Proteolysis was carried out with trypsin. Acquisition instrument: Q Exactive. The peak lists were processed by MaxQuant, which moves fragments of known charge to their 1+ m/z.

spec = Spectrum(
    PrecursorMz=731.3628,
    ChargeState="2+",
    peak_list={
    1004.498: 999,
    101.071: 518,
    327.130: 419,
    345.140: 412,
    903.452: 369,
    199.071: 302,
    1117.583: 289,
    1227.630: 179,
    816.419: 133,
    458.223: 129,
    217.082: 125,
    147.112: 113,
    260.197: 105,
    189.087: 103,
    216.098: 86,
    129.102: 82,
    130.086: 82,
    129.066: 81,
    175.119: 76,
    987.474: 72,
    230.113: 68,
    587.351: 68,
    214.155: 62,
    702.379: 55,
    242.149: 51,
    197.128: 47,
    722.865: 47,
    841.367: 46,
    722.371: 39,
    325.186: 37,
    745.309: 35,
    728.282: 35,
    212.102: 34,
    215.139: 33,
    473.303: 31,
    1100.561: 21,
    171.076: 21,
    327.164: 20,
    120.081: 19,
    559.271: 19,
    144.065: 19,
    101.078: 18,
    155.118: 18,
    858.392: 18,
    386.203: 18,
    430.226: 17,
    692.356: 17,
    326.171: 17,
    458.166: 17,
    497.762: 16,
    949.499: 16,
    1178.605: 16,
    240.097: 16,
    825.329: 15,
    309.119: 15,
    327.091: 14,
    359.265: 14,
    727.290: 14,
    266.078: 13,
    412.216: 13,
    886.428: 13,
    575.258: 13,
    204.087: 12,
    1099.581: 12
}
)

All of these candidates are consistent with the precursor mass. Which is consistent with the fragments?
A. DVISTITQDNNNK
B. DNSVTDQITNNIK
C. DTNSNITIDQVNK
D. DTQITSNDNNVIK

D, peptide DTQITSNDNNVIK.

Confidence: 0.99
Annotated peaks: 1004.498: y9, 101.071: immonium Q, 327.130: b3-H2O, 345.140: b3, 903.452: y8, 199.071: b2-H2O, 1117.583: y10, 1227.630: y11-H2O, 816.419: y7, 458.223: b4, 217.082: b2, 147.112: y1, 260.197: y2, 189.087: a2, 129.102: y1-H2O, 130.086: y1-NH3, 987.474: y9-NH3, 230.113: internal-TQ, 587.351: y5, 214.155: internal-QI-CO, 702.379: y6, 242.149: internal-QI, 197.128: internal-IT-H2O, 212.102: internal-TQ-H2O, 215.139: internal-IT, 473.303: y4, 1100.561: y10-NH3, 559.271: b5, 430.226: a4, 359.265: y3, 886.428: y8-NH3, 1099.581: y10-H2O